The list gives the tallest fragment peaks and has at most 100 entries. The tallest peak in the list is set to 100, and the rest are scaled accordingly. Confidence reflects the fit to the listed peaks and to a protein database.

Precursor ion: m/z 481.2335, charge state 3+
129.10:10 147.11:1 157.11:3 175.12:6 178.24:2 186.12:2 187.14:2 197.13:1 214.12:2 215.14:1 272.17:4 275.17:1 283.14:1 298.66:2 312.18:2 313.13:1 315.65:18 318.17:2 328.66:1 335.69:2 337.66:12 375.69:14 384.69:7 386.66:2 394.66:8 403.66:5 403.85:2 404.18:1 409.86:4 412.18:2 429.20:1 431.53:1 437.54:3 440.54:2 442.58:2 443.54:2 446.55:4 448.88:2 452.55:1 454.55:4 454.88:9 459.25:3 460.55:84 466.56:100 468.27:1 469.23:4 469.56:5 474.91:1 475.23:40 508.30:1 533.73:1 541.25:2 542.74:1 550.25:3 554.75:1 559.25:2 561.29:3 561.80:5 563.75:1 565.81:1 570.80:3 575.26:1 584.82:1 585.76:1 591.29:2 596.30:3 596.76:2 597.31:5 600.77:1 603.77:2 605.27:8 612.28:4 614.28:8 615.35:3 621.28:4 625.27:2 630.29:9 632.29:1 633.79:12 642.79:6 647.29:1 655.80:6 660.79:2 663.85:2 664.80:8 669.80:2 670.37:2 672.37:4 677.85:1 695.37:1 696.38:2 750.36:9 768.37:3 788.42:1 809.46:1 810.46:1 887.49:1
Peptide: LTQYIDGQGRPR and a calcium ion in place of two protons (+37.947 Da), position not fixed by the fragments
Estimated probability: 75%
Other possibilities: nothing close
Observed mass: 1440.679 Da
Identified fragments: 157.11 (y1-H2O); 175.12 (y1); 187.14 (a2); 197.13 (b2-H2O); 215.14 (b2); 272.17 (y2); 335.69 (y6++); 403.66 (y7-NH3++); 409.86 (y10+++); 412.18 (y7++); 443.54 (y11+++); 468.27 (y4-NH3); 475.23 (prec-H2O+++); 541.25 (y9-H2O++); 550.25 (y9++); 585.76 (b10++); 605.27 (y10-H2O++); 614.28 (y10++); 655.80 (y11-H2O++); 664.80 (y11++); 670.37 (y6)

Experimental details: This one is from Homo sapiens. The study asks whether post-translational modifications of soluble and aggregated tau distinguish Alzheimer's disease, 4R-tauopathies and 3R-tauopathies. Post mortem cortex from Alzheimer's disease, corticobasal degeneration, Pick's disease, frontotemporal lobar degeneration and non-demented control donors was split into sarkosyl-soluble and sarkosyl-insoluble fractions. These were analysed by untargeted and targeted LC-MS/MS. Experimental condition: material: post mortem brain cortex. The digesting enzyme was trypsin. MS/MS on Orbitrap Fusion Lumos, fragmentation by HCD.